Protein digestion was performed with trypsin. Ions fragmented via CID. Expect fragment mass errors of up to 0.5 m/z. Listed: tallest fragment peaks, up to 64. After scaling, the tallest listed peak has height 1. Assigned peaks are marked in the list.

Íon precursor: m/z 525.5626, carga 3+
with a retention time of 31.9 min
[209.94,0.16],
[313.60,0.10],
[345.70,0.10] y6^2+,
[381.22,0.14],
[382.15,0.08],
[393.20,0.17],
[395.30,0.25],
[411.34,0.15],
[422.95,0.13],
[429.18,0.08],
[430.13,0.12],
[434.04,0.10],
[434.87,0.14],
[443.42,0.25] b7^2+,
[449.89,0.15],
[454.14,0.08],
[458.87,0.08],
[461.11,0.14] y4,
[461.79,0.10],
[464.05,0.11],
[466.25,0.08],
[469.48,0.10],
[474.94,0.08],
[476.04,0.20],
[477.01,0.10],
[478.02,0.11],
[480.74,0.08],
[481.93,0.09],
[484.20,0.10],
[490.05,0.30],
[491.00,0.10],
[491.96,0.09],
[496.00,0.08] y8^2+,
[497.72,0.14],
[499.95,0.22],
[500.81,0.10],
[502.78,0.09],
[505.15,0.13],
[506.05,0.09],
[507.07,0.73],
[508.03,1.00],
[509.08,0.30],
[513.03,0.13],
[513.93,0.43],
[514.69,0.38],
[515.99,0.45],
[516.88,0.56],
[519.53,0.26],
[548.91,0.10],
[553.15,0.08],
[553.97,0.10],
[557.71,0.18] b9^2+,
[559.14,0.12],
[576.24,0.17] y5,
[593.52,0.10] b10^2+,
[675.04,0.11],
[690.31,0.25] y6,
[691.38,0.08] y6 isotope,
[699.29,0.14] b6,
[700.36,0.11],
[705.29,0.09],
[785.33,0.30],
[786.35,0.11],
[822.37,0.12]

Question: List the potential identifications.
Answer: HQFDGNWNDANTR, 0.95

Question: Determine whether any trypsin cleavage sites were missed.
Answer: None.

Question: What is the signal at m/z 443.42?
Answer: The peak at m/z 443.42 is assigned to b7^2+, which represents the first 7 residues (HQFDGNW), charge 2+.

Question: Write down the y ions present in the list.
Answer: y4, y5, y6 and y8.